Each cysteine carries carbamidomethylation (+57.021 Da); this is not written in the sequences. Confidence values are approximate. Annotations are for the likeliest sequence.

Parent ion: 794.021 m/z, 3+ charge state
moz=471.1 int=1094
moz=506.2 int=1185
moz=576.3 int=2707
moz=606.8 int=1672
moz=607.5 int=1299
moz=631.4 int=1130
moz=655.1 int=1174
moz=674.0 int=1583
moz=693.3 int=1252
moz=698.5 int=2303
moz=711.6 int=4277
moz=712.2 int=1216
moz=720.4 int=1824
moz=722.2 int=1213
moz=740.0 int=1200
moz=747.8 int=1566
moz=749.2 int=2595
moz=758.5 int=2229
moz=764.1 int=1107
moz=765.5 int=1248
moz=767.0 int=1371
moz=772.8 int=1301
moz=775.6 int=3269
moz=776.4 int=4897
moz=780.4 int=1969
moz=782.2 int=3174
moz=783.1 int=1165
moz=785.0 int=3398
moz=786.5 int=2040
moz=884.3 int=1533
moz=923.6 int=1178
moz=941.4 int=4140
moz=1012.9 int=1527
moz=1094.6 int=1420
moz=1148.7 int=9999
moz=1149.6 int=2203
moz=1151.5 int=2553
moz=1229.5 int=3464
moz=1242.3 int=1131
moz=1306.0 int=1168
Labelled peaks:
y7 884.3
y8 +G 941.4
y8++ 471.1
y10 +PI 1151.5
y10++ 576.3
b12 1229.5
b14++ +PI 720.4
b15++ +G 749.2
b15-H2O++ 740.0
b21-H2O++ 1094.6
b14-H2O++ or y20+++ 711.6
Proposed peptide: DMALHGGNFQGTPIGVSM(ox)DNM(ox)R, good, 90%
PTMs: oxidation on M18 and oxidation on M21 | Molecular formula: C97H154N30O34S3 | Monoisotopic mass: 2379.0406 Da | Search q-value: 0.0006 | Protein match: Phenylalanine ammonia-lyase (KP509_35G045000, A0A8T2QGH7) | Protein positions: 406-427 | Species: Ceratopteris richardii | Measured neutral mass: 2379.041 Da

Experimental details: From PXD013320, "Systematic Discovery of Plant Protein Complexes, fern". The sample originates from Ceratopteris richardii. Conditions of this sample: run type: fraction series; material: frond extract; extract: native extract, size exclusion chromatography. Peptides were produced with trypsin as the protease. Recorded on Orbitrap Fusion. The fragment scans are low resolution (about ±0.5 m/z).